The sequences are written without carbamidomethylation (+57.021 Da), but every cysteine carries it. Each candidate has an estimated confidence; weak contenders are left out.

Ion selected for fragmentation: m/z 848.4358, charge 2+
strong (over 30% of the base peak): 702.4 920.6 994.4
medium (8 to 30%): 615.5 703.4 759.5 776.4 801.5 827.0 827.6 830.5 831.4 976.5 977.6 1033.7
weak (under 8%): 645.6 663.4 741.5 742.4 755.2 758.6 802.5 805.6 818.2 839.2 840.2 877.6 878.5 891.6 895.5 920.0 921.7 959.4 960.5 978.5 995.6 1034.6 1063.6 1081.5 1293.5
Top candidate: unassigned
Precursor neutral mass: 1694.857 Da

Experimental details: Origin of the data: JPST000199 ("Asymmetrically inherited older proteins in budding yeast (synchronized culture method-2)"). The analysed material came from Saccharomyces cerevisiae. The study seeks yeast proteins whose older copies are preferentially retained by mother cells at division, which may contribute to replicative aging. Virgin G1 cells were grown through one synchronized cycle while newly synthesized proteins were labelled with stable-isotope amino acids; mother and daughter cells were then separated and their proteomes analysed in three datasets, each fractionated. Sample details: run type: fraction series; material: daughter cells; time: one synchronized cell cycle from virgin G1 cells; fraction: 2. Peptides were produced with trypsin as the protease. Instrument | LTQ Orbitrap. Low-resolution MS/MS; allow 0.5 m/z on fragment masses.